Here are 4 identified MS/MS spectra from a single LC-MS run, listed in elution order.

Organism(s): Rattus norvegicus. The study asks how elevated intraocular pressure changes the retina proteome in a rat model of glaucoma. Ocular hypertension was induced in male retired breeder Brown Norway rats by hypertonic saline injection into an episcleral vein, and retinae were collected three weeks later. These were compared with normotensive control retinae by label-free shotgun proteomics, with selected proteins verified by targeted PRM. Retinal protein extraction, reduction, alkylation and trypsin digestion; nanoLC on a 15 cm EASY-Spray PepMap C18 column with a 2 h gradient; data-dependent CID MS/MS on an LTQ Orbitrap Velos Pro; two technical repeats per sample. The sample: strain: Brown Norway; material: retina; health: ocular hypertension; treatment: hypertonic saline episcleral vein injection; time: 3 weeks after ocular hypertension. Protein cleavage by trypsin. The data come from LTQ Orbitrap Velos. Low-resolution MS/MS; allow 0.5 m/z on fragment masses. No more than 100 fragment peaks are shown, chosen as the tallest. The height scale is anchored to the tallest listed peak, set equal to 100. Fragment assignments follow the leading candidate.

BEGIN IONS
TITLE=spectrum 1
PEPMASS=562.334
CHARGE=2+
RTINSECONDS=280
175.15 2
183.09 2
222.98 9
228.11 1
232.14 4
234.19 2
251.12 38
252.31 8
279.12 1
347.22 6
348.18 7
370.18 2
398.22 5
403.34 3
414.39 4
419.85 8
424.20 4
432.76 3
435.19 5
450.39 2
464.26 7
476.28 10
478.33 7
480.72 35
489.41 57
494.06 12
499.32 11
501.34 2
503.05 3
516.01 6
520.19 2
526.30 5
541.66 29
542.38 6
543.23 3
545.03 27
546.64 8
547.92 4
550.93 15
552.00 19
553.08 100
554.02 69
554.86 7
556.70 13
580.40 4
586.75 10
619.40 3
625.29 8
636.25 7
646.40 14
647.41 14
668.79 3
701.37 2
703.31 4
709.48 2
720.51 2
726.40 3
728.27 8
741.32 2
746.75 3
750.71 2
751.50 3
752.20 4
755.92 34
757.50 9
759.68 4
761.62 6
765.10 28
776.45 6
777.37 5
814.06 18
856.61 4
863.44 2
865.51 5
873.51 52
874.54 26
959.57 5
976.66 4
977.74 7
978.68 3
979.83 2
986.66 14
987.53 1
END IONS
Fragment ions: {"646.40": "y6", "873.51": "y8", "986.66": "y9", "494.06": "y9++", "251.12": "b2", "478.33": "b4", "977.74": "b9", "489.41": "b9++", "542.38": "y5-NH3", "347.22": "b3-H2O", "348.18": "b3-NH3", "959.57": "b9-H2O", "222.98": "a2", "553.08": "precursor-H2O++", "543.23": "y5-NH3 isotope", "874.54": "y8 isotope", "978.68": "b9 isotope", "987.53": "y9 isotope"}
Peptide call: HLNLSGNKIK
Est. probability: 0.98
Theoretical neutral mass: 1122.6509 Da; Explained intensity: 40%; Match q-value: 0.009

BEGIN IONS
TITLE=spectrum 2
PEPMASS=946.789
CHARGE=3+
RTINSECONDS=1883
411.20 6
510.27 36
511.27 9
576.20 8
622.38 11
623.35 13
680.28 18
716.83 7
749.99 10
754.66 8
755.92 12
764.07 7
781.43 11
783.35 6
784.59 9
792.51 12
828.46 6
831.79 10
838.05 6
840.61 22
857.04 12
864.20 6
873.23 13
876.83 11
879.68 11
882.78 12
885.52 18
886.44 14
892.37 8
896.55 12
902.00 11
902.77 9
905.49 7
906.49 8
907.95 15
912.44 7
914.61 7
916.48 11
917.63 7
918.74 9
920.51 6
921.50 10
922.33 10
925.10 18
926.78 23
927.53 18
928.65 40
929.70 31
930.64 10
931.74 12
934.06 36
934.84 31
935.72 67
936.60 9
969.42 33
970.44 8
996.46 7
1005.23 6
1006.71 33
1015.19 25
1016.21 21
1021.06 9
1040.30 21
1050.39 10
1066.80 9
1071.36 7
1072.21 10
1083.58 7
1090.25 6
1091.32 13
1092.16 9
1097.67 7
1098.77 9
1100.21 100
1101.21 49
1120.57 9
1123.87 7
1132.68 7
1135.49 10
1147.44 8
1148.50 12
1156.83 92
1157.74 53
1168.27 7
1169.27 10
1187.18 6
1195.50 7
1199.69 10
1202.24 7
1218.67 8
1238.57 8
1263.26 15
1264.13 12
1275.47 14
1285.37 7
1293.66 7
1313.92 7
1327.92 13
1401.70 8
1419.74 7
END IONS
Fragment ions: {"623.35": "y5", "680.28": "y6", "781.43": "y7", "912.44": "y8", "969.42": "y9", "1040.30": "y10", "857.04": "y17++", "885.52": "y18++", "1015.19": "y20++", "1100.21": "y22++", "1156.83": "y23++", "1263.26": "y25++", "935.72": "b19++", "1218.67": "b25++", "1238.57": "y12-NH3", "411.20": "b4-NH3", "510.27": "b5-NH3", "622.38": "b6-H2O", "920.51": "b9-H2O", "921.50": "b9-NH3", "1195.50": "b12-H2O", "792.51": "b16++ or b8-H2O", "511.27": "b5-NH3 isotope", "970.44": "y9 isotope"}
Peptide call: QGQNVIGLQMGSNKGASQAGMTGYGMPR
Est. probability: 0.99
Theoretical neutral mass: 2837.3371 Da; Explained intensity: 37%; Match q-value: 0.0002

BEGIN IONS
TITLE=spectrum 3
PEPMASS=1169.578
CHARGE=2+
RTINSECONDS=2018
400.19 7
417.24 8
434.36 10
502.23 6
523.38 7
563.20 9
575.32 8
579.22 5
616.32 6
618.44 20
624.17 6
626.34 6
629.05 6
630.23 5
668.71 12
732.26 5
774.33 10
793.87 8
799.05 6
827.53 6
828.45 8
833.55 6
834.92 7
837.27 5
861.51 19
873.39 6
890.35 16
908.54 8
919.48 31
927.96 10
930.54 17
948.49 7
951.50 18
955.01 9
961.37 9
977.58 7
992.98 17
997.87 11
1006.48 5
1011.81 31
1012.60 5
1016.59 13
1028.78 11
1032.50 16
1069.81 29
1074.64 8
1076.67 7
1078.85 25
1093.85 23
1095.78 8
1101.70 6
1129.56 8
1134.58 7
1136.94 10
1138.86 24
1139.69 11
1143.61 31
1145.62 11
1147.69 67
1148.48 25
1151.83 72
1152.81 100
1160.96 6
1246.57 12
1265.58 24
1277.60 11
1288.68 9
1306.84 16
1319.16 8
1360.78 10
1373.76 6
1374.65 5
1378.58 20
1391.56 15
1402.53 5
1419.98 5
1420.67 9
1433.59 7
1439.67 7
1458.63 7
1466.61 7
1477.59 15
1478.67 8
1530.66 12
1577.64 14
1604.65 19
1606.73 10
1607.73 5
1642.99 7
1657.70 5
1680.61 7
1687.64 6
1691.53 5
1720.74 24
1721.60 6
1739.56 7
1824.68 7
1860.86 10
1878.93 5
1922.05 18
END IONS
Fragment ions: {"417.24": "y3", "919.48": "y8", "1032.50": "y9", "1378.58": "y12", "1477.59": "y13", "1606.73": "y14", "1720.74": "y15", "618.44": "b5", "732.26": "b6", "861.51": "b7", "1074.64": "b9", "1306.84": "b11", "1604.65": "b14", "1922.05": "b17", "400.19": "y3-NH3", "1145.62": "y10-H2O", "1246.57": "y11-H2O", "1360.78": "y12-H2O", "1011.81": "y17-H2O++", "1288.68": "b11-H2O", "1458.63": "b13-H2O", "434.36": "a4", "833.55": "a7", "1478.67": "y13 isotope", "1607.73": "y14 isotope", "1721.60": "y15 isotope"}
Peptide call: LGQYRNEVNTMLGQSTEELR
Est. probability: 0.99
Theoretical neutral mass: 2337.1383 Da; Explained intensity: 27%; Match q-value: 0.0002

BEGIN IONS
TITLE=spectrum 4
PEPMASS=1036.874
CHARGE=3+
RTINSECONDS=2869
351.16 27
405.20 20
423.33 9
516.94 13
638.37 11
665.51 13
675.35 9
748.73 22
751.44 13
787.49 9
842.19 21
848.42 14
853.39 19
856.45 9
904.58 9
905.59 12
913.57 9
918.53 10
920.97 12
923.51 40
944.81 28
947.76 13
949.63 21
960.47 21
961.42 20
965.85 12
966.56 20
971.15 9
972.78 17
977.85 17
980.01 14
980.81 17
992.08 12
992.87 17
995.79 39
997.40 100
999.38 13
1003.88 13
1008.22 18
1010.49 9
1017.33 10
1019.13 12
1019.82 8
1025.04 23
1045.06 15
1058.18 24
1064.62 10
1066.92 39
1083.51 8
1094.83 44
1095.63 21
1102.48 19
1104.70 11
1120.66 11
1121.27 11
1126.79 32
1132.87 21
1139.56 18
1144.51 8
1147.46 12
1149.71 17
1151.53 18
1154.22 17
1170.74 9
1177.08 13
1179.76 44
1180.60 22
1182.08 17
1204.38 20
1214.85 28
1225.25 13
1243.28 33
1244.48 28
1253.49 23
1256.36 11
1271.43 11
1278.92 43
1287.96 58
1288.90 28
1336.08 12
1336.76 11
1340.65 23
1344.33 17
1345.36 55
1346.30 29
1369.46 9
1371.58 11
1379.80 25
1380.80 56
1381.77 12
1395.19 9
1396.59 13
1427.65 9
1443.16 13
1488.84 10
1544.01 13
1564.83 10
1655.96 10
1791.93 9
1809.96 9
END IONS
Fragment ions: {"516.94": "y9++", "1147.46": "y10", "1094.83": "y20++", "1179.76": "y22++", "1287.96": "y24++", "1344.33": "y25++", "1379.80": "y26++", "351.16": "b3", "751.44": "b7", "405.20": "b4-NH3 or b8++", "960.47": "b10-H2O or y17++"}
Peptide call: VNHALSEGLGVIAC(+57.02)IGEKLDEREAGITEK
Est. probability: 0.90
Theoretical neutral mass: 3107.5921 Da; Explained intensity: 15%; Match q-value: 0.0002